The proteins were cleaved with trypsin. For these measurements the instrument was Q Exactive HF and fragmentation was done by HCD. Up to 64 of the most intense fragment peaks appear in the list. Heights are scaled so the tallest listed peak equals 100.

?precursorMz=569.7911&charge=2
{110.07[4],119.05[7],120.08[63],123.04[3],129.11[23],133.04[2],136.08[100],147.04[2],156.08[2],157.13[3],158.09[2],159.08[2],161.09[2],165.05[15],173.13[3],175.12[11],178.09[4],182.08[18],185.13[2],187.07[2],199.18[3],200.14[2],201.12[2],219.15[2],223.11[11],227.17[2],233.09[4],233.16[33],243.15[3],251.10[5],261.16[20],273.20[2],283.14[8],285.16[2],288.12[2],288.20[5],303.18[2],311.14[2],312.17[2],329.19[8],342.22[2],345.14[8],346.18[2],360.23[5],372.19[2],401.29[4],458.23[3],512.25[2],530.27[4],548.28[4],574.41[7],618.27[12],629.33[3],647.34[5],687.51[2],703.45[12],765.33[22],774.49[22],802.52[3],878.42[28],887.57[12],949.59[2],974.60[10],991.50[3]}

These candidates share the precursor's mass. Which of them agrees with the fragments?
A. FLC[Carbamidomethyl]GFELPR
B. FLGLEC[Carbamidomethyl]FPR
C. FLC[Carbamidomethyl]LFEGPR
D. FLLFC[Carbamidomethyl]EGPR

The answer is FLLFC[Carbamidomethyl]EGPR, option D. Looking at matched b and y ions, we get 4 for A, 4 for B, 6 for C and 8 for D.

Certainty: almost certain
Labelled peaks: {"120.08": "imm. F", "133.04": "imm. C(cam)", "158.09": "y1-NH3", "175.12": "y1", "233.16": "a2", "261.16": "b2", "312.17": "y3-NH3", "329.19": "y3", "458.23": "y4", "618.27": "y5", "765.33": "y6", "878.42": "y7", "991.50": "y8"}